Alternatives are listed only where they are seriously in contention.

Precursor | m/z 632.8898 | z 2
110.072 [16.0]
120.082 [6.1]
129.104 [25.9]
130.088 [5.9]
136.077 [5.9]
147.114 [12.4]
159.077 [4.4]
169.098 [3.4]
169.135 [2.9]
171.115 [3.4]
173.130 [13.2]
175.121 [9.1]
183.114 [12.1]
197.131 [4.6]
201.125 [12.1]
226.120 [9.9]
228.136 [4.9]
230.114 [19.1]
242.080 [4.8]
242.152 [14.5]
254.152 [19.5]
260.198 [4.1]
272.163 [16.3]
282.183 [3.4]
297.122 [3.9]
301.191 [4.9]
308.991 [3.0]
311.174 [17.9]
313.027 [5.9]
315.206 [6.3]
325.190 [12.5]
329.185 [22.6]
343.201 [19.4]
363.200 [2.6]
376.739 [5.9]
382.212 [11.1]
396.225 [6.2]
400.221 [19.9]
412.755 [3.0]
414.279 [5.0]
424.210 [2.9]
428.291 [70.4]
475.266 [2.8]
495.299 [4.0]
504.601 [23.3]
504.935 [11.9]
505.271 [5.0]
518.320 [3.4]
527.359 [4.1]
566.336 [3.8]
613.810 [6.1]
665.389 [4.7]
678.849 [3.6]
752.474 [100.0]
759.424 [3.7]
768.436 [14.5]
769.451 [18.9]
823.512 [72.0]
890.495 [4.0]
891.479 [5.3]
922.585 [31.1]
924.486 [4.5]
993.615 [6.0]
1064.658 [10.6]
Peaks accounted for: 129.104 y1-H2O | 130.088 y1-NH3 | 147.114 y1 | 159.077 internal SA | 169.098 internal AP | 169.135 internal VP-CO | 171.115 internal AV | 173.130 a2 | 183.114 b2-H2O | 197.131 internal VP | 201.125 b2 | 226.120 internal PQ | 228.136 internal QV | 230.114 internal SAA | 242.152 internal AAV | 254.152 b3-H2O | 260.198 y2 | 272.163 b3 | 282.183 internal PAL | 315.206 a4 | 325.190 b4-H2O | 329.185 internal SAAV | 343.201 b4 | 376.739 y7++ | 396.225 internal VAPQ | 428.291 y4 | 495.299 b6-H2O | 527.359 y5 | 752.474 y7 | 823.512 y8 | 922.585 y9 | 993.615 y10 | 1064.658 y11
Best candidate: ISAAVAPQVPALK, probability 99%
Modified residues: none | Formula: C58H101N15O16 | Mass error: +7.9 ppm | Intensity explained: 70% | Bond coverage: 9 of 12 | Protein: Protein FAM118B (FAM118B, Q9BPY3) | Observed mass: 1263.765 Da | Order taken from the database: I1-S2, P7-Q8, P10-A11

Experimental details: Organism: Homo sapiens. Note that fragmentation was by HCD.